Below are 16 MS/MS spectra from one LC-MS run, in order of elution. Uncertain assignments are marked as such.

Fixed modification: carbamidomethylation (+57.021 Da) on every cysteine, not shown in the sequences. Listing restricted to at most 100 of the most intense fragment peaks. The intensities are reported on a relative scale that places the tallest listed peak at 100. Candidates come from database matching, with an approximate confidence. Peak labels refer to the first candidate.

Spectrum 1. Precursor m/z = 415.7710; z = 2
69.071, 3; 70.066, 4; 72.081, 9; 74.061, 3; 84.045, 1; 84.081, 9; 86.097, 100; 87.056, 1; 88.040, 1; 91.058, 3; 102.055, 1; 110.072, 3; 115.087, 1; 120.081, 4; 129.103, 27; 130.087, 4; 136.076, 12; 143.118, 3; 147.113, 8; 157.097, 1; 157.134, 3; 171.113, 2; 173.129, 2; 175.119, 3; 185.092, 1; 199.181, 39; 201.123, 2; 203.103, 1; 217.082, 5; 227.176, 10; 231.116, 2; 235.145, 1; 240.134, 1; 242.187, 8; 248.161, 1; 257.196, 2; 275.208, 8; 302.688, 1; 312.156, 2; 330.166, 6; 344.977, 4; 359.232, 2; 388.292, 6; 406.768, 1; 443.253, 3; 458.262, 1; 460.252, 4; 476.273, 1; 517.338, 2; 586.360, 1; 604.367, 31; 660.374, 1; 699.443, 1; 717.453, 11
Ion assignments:
147.11 → y1
388.29 → y3
604.37 → y5
302.69 → y5 2+
717.45 → y6
359.23 → y6 2+
227.18 → b2
443.25 → b4
129.10 → y1-H2O
130.09 → y1-NH3
242.19 → y2-H2O
586.36 → y5-H2O
699.44 → y6-H2O
199.18 → a2
406.77 → prec-H2O 2+
217.08 → ES internal
312.16 → IES-H2O internal
330.17 → IES internal
458.26 → IESK internal
84.05 → Imm-E-H2O
84.08 → Imm-K-NH3
86.10 → Imm-L/I
102.06 → Imm-E
Peptide call: IIESKIK
Assignment confidence: very low
Alternative assignments: none in contention

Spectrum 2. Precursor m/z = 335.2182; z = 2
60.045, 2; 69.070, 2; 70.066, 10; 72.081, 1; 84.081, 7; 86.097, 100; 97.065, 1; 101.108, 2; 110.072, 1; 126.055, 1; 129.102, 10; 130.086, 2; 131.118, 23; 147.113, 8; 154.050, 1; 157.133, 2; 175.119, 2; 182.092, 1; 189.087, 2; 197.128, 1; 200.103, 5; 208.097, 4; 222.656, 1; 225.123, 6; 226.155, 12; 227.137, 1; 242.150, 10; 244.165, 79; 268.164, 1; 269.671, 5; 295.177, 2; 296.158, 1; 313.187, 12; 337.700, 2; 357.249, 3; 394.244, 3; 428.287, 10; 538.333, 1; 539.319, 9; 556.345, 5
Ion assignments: nothing assigned
Peptide call: unidentified

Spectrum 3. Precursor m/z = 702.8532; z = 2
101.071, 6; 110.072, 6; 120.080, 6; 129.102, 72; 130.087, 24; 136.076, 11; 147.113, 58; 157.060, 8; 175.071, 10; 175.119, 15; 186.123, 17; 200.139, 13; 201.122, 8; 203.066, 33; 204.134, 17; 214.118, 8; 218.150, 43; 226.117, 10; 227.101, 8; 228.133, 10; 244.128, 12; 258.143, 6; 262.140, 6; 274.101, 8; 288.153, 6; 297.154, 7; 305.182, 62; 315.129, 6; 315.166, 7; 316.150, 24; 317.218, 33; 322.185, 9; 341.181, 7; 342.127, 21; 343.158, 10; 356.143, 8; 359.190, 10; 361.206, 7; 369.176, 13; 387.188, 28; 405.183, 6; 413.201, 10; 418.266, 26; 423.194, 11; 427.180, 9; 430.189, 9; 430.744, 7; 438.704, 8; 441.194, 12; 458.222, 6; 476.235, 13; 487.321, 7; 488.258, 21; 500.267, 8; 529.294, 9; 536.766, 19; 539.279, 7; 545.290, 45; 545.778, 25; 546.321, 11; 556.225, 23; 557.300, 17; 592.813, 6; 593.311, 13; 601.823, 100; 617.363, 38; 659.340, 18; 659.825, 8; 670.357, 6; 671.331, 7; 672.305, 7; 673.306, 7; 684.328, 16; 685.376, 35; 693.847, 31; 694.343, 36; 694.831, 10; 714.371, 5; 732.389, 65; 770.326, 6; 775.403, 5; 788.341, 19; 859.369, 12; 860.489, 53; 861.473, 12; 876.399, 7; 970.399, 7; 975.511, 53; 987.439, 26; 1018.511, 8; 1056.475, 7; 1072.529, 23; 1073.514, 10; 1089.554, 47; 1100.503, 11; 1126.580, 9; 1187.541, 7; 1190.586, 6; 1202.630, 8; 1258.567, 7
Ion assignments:
147.11 → y1
218.15 → y2
305.18 → y3
418.27 → y4
546.32 → y5
617.36 → y6
732.39 → y7
860.49 → y8
430.74 → y8 2+
975.51 → y9
488.26 → y9 2+
1089.55 → y10
1202.63 → y11
601.82 → y11 2+
659.34 → y12 2+
203.07 → b2
316.15 → b3
430.19 → b4
673.31 → b6
788.34 → b7
859.37 → b8
987.44 → b9
1187.54 → b11
129.10 → y1-H2O
130.09 → y1-NH3
200.14 → y2-H2O
201.12 → y2-NH3
529.29 → y5-NH3
714.37 → y7-H2O
1072.53 → y10-NH3
536.77 → y10-NH3 2+
592.81 → y11-H2O 2+
593.31 → y11-NH3 2+
770.33 → b7-H2O
970.40 → b9-NH3
175.07 → a2
288.15 → a3
693.85 → prec-H2O 2+
694.34 → prec-NH3 2+
228.13 → LN internal
244.13 → DK internal
315.13 → DAQ internal
315.17 → KDA internal
101.07 → Imm-Q
Peptide call: SDLNDKDAQLSAK
Assignment confidence: high
Alternative assignments: none in contention

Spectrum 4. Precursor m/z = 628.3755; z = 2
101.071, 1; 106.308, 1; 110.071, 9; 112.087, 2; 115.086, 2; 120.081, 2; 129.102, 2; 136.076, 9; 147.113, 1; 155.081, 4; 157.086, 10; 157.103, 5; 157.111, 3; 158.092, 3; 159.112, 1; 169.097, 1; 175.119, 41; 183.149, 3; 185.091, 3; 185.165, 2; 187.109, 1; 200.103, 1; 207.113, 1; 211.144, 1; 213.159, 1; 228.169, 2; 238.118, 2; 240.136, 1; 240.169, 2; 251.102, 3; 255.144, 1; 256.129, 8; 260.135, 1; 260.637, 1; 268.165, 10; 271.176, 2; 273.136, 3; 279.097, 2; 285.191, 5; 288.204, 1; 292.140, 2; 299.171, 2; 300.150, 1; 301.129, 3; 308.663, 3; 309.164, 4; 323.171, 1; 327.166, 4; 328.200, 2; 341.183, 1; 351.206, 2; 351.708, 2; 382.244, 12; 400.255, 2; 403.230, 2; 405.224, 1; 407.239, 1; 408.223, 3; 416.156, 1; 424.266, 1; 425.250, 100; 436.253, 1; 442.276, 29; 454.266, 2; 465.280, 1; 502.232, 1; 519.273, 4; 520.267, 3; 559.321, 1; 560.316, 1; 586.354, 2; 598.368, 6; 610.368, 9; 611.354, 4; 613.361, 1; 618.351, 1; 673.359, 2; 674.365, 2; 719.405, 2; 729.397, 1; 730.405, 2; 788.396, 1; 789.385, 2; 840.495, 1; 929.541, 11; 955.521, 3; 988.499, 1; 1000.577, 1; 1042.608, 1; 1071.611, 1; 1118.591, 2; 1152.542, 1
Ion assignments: nothing assigned
Peptide call: no peptide assigned

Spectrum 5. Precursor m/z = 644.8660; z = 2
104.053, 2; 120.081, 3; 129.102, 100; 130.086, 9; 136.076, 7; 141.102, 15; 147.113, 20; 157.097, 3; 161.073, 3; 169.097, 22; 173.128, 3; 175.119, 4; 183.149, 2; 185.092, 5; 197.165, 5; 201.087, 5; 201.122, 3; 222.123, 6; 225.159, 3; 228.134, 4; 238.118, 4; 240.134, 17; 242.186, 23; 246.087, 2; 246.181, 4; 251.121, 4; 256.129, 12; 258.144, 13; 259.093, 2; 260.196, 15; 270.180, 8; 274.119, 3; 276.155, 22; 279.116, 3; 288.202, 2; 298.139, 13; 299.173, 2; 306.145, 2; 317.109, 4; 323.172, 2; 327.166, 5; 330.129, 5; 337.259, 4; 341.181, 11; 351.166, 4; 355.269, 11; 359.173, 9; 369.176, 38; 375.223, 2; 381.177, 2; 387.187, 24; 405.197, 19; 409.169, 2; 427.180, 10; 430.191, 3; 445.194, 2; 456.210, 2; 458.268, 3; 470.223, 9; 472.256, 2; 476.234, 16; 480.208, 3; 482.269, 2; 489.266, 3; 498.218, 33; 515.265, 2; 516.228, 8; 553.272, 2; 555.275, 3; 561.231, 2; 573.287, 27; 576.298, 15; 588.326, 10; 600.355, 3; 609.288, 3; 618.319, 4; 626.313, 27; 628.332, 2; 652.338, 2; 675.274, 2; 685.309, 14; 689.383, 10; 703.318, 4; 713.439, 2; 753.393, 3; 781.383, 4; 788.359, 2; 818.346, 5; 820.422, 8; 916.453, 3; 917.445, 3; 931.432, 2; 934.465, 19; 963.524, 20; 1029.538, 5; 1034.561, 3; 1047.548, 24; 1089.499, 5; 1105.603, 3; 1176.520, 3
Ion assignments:
147.11 → y1
260.20 → y2
375.22 → y3
489.27 → y4
576.30 → y5
689.38 → y6
820.42 → y7
934.47 → y8
1047.55 → y9
588.33 → y10 2+
242.19 → b2
355.27 → b3
600.36 → b5
713.44 → b6
1029.54 → b9
129.10 → y1-H2O
130.09 → y1-NH3
916.45 → y8-H2O
917.45 → y8-NH3
225.16 → b2-NH3
337.26 → b3-H2O
317.11 → SND internal
359.17 → INM internal
430.19 → ISND internal
472.26 → INMI internal
104.05 → Imm-M
Peptide call: LKINMISNDLK
Assignment confidence: high
Alternative assignments: none in contention

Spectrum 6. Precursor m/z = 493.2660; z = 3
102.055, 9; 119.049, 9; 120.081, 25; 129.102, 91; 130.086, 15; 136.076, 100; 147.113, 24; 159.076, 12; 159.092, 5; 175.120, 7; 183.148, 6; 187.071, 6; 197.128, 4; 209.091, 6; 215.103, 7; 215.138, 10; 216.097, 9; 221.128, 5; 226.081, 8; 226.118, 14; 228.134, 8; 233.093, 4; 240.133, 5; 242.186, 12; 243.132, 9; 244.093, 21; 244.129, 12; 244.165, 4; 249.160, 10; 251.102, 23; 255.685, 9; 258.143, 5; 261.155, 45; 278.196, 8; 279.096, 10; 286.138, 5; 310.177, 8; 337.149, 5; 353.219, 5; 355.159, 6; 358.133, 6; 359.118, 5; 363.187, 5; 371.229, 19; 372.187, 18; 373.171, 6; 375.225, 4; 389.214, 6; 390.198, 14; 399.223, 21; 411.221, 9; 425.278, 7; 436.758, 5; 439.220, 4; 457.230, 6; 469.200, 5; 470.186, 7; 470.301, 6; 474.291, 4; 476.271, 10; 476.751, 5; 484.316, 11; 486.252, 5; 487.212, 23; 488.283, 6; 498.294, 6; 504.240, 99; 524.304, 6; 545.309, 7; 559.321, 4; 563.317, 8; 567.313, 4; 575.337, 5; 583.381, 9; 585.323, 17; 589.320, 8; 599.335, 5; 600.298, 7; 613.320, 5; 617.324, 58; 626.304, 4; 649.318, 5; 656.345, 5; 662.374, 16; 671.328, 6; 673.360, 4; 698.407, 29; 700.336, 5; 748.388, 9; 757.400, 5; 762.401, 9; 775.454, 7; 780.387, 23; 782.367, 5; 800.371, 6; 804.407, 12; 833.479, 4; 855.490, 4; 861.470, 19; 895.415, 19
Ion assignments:
147.11 → y1
261.16 → y2
390.20 → y3
504.24 → y4
617.32 → y5
780.39 → y6
895.42 → y7
242.19 → b2
371.23 → b3
484.32 → b4
583.38 → b5
698.41 → b6
861.47 → b7
129.10 → y1-H2O
130.09 → y1-NH3
244.13 → y2-NH3
372.19 → y3-H2O
373.17 → y3-NH3
487.21 → y4-NH3
600.30 → y5-NH3
353.22 → b3-H2O
833.48 → a7
215.10 → VD internal
215.14 → EL-CO internal
216.10 → NE-CO internal
226.08 → NE-H2O internal
228.13 → LN internal
240.13 → KE-H2O internal
243.13 → EL internal
244.09 → NE internal
251.10 → DY-CO internal
258.14 → KE internal
279.10 → DY internal
358.13 → NEN internal
457.23 → ELVD internal
102.06 → Imm-E
136.08 → Imm-Y
Peptide call: IKELVDYLNENK
Assignment confidence: high
Alternative assignments: none in contention

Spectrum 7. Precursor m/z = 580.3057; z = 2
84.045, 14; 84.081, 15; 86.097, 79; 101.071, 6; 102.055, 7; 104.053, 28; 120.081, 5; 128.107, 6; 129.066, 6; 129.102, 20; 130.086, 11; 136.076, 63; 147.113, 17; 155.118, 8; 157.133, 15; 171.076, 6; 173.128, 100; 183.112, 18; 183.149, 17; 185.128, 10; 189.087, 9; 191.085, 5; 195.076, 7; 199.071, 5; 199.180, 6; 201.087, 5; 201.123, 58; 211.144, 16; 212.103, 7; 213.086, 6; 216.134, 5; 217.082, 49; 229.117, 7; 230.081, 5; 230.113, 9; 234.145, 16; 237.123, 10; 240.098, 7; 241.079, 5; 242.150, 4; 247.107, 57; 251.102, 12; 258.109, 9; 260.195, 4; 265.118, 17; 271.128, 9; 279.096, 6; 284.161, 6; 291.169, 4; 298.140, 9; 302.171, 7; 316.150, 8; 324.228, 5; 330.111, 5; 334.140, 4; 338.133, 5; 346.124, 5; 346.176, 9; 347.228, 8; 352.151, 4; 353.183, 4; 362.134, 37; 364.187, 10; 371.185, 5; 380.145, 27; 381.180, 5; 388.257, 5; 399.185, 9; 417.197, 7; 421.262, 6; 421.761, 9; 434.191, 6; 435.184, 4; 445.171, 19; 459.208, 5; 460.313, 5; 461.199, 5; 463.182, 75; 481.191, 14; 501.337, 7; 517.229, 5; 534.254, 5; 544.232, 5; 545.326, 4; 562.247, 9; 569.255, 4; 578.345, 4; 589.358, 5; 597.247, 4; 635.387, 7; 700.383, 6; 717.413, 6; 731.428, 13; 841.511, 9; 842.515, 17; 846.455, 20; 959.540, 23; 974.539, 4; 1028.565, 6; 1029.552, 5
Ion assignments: nothing assigned
Peptide call: no reliable match

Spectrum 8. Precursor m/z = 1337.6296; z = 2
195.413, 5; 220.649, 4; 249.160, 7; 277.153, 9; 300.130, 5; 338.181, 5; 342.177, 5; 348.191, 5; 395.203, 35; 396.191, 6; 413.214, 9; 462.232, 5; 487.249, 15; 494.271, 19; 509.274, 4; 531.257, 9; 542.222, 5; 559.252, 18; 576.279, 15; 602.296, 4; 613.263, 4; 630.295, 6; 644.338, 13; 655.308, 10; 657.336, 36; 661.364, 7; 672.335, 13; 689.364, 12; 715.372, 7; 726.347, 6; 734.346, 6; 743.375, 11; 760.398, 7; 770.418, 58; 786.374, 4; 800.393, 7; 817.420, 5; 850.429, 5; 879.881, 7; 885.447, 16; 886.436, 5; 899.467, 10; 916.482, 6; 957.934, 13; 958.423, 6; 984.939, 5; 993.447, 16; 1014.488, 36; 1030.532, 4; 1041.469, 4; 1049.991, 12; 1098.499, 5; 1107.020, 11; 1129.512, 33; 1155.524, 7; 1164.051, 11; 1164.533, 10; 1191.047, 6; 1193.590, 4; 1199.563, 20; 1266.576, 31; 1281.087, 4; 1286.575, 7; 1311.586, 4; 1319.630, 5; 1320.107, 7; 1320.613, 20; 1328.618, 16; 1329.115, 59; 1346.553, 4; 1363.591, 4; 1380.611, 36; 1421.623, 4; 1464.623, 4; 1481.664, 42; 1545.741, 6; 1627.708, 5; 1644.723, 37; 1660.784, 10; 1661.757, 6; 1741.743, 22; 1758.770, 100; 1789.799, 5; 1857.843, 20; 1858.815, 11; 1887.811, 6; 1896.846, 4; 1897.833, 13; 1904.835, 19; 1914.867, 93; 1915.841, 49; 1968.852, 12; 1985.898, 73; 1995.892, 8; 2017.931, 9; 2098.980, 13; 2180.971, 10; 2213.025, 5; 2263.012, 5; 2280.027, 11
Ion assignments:
338.18 → y2
395.20 → y3
494.27 → y4
657.34 → y5
770.42 → y6
885.45 → y7
1014.49 → y8
1129.51 → y9
1266.58 → y10
1380.61 → y11
1481.66 → y12
1644.72 → y13
1758.77 → y14
879.88 → y14 2+
1857.84 → y15
1914.87 → y16
957.93 → y16 2+
1985.90 → y17
993.45 → y17 2+
2098.98 → y18
1049.99 → y18 2+
2213.03 → y19
1107.02 → y19 2+
1164.05 → y20 2+
1199.56 → y21 2+
1281.09 → y22 2+
277.15 → b2
348.19 → b3
462.23 → b4
576.28 → b5
689.36 → b6
760.40 → b7
817.42 → b8
916.48 → b9
1030.53 → b10
1193.59 → b11
1545.74 → b14
1660.78 → b15
1789.80 → b16
1904.84 → b17
2017.93 → b18
2180.97 → b19
2280.03 → b20
1363.59 → y11-NH3
1464.62 → y12-NH3
1627.71 → y13-NH3
1741.74 → y14-NH3
1896.85 → y16-H2O
1897.83 → y16-NH3
1968.85 → y17-NH3
984.94 → y17-NH3 2+
1041.47 → y18-NH3 2+
1098.50 → y19-NH3 2+
1155.52 → y20-NH3 2+
1191.05 → y21-NH3 2+
559.25 → b5-NH3
672.34 → b6-NH3
743.38 → b7-NH3
800.39 → b8-NH3
899.47 → b9-NH3
1887.81 → b17-NH3
2263.01 → b20-NH3
249.16 → a2
661.36 → a6
1328.62 → prec-H2O 2+
1329.12 → prec-NH3 2+
300.13 → ANN internal
342.18 → NNL internal
413.21 → ANNL internal
Peptide call: LYANNLAGVNYTNHDEDIYVGYR
Assignment confidence: high
Alternative assignments: none in contention

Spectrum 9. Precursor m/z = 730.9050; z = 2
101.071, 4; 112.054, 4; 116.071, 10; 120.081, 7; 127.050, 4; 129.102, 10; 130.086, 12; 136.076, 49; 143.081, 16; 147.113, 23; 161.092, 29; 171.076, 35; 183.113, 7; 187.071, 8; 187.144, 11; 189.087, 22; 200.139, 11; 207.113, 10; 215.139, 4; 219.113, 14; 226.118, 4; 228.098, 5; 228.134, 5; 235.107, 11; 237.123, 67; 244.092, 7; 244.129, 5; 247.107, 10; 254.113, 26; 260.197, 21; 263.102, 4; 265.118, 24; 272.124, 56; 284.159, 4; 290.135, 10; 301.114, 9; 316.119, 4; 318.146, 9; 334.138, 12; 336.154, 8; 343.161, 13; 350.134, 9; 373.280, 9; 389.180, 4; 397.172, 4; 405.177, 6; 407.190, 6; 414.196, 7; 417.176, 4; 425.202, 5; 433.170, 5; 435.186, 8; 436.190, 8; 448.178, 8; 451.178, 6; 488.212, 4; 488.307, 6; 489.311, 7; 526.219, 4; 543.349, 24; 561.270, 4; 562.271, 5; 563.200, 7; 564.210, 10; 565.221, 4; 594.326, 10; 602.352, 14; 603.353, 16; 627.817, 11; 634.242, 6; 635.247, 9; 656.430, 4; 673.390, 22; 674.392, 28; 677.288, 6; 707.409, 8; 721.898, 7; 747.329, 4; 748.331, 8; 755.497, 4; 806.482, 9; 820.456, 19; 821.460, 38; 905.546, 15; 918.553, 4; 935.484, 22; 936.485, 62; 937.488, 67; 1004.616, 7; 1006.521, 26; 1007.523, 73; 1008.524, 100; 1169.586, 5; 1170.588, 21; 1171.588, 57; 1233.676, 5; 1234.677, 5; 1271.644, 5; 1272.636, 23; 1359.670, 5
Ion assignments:
147.11 → y1
260.20 → y2
543.35 → y5
656.43 → y6
755.50 → y7
918.55 → y8
1233.68 → y11
228.13 → b2
414.20 → b4
129.10 → y1-H2O
130.09 → y1-NH3
397.17 → b4-NH3
526.22 → b5-NH3
101.07 → a1
200.14 → a2
721.90 → prec-H2O 2+
136.08 → Imm-Y
1234.68 → y11 M+1
Peptide call: QVGEEYVIPSVLK
Assignment confidence: fairly high
Alternative assignments: none in contention
Probably mixed in: TSTYADFANDIIK, 2+, precursor 729.86. Ions: b2 189.09, b3 290.14, y3 373.28, y4 488.31, y5 602.35, y6 673.39, y7 820.46, y8 935.48, y9 1006.52, y10 1169.59

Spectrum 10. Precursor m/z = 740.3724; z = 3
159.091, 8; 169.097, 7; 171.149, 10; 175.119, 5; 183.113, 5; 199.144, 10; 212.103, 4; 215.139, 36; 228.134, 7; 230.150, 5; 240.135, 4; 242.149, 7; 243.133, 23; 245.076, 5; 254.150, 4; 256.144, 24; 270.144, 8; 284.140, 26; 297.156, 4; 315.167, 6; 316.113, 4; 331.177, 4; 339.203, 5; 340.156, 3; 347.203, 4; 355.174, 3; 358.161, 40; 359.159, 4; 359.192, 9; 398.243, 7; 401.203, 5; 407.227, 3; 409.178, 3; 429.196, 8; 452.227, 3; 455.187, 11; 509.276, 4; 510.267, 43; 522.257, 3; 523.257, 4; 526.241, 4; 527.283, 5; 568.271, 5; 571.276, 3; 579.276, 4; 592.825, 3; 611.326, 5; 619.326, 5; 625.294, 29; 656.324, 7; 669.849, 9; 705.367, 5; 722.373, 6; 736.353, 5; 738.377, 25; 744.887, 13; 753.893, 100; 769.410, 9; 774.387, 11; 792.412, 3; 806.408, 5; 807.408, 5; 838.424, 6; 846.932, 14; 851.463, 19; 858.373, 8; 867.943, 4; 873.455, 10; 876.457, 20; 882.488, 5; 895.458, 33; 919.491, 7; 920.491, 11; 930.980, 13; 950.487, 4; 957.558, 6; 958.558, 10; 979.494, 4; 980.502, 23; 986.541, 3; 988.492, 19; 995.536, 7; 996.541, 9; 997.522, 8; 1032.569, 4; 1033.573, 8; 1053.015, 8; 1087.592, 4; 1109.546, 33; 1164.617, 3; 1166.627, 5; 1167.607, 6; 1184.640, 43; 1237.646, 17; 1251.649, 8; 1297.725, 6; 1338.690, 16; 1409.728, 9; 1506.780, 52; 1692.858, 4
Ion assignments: nothing assigned
Peptide call: unknown
Several fragments fit a peptide of similar m/z: LEDAPWPATKEELIDYATR, 3+, precursor 740.04. Ions: y1 175.12, b2 243.13, y3 347.20, b3 358.16, b4 429.20, y4 510.27, y5 625.29, y6 738.38, y7 851.46, y8 980.50, y9 1109.55, y10 1237.65, y11 1338.69, y12 1409.73, y13 1506.78, y14 1692.86

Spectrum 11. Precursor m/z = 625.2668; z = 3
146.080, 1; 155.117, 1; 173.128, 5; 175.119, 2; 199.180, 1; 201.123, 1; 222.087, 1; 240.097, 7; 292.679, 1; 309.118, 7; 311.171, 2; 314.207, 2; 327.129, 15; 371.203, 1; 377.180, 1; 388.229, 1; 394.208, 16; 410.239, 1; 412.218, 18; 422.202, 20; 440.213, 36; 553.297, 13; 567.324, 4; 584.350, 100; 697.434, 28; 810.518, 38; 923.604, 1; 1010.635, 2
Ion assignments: nothing assigned
Peptide call: DDNSSTPESNSLMAFMK
Assignment confidence: low
Alternative assignments: none in contention

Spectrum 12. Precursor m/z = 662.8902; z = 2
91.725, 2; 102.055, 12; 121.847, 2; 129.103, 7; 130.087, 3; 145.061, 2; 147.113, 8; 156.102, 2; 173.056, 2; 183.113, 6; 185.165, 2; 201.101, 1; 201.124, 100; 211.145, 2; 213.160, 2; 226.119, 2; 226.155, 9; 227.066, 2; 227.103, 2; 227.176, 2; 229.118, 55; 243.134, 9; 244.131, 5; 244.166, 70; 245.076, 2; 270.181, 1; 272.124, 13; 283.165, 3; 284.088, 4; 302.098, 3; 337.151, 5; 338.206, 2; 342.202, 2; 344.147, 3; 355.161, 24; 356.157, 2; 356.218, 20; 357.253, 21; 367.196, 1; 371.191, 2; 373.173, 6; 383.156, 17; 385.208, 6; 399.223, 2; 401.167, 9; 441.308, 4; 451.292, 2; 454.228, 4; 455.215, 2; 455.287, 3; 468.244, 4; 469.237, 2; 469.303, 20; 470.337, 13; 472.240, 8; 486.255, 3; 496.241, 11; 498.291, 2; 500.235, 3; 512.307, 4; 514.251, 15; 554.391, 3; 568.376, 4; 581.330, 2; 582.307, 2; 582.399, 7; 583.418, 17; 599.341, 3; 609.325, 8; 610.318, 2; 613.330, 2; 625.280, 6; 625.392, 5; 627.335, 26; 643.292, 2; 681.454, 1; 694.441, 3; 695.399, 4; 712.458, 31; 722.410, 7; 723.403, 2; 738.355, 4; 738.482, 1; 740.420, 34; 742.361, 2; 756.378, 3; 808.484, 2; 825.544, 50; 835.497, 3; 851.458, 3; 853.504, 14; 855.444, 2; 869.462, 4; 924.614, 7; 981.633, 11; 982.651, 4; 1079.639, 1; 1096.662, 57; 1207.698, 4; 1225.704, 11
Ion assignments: nothing assigned
Peptide call: not identified
Several fragments fit a peptide of similar m/z: VENGVLEILLPK, 2+, precursor 662.40. Ions: y1 147.11, b2 229.12, y2 244.17, y3 357.25, y4 470.34, y5 583.42, y6 712.46, y7 825.54, y8 924.61, y9 981.63

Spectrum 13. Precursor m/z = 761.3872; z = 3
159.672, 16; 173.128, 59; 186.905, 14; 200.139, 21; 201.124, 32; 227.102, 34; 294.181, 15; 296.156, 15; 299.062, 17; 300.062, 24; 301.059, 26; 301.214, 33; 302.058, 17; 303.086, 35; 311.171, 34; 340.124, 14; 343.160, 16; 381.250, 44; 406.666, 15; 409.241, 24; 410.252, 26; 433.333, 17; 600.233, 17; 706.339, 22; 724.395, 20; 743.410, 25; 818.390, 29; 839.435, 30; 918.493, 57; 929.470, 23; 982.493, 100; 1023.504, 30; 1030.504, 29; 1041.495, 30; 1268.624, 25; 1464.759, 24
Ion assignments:
1041.50 → y8
1268.62 → y10
1464.76 → y12
201.12 → b2
818.39 → b7
1023.50 → y8-H2O
173.13 → a2
311.17 → PVN internal
Peptide call: TVYDPEIPVNIWDLGM[+15.9949]IYK
Assignment confidence: very low
Alternative assignments: TVYDPEIPVNIW[+15.9949]DLGMIYK (very low)
Positional isomers that this scan does not fully resolve.

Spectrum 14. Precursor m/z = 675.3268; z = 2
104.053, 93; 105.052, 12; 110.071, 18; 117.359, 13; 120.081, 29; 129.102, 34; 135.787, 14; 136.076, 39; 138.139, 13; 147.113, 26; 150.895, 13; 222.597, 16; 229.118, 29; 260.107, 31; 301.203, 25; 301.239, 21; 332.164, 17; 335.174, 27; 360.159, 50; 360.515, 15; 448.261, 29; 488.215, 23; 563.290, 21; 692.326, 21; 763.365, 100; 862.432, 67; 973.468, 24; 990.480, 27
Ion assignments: nothing assigned
Peptide call: unknown

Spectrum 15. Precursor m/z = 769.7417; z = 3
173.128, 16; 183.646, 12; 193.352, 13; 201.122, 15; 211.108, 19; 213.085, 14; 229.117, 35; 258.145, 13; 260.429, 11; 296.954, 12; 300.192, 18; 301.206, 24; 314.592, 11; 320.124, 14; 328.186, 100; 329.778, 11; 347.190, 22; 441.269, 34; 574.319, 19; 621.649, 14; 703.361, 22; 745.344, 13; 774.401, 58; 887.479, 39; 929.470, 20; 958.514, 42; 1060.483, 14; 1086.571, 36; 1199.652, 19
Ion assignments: nothing assigned
Peptide call: no confident match

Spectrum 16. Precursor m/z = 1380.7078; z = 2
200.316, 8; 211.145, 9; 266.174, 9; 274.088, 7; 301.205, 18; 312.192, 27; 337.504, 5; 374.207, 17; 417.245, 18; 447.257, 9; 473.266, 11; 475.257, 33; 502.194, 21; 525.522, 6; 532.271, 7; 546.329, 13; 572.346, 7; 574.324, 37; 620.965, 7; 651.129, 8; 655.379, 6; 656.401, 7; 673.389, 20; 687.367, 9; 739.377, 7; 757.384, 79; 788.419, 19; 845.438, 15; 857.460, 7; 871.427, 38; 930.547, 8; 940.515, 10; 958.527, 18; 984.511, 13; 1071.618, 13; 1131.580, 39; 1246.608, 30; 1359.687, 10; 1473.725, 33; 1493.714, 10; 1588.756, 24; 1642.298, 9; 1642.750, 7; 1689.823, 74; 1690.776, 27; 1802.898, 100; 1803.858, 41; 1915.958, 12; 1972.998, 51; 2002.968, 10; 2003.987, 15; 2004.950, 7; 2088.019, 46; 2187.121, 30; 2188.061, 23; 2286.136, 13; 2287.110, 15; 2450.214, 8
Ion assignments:
417.25 → y3
532.27 → y4
757.38 → y6
871.43 → y7
984.51 → y8
1131.58 → y9
1246.61 → y10
1359.69 → y11
1473.73 → y12
1588.76 → y13
1689.82 → y14
1802.90 → y15
1915.96 → y16
1973.00 → y17
2088.02 → y18
2187.12 → y19
2286.14 → y20
312.19 → b3
475.26 → b4
574.32 → b5
673.39 → b6
788.42 → b7
845.44 → b8
958.53 → b9
1071.62 → b10
739.38 → y6-H2O
655.38 → b6-H2O
940.52 → b9-H2O
447.26 → a4
546.33 → a5
211.15 → PL internal
374.21 → PLY internal
572.35 → PLYVV internal
687.37 → PLYVVD internal
Peptide call: TPLYVVDGIITDNIDFLNPQDIER
Assignment confidence: high
Alternative assignments: none in contention

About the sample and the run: Sample source (organism): Segatella baroniae B14. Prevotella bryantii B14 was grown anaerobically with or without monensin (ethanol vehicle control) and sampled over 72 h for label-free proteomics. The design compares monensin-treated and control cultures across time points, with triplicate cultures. The protein sample was treated with trypsin for digestion. Spectra from Q Exactive HF, fragmentation method HCD.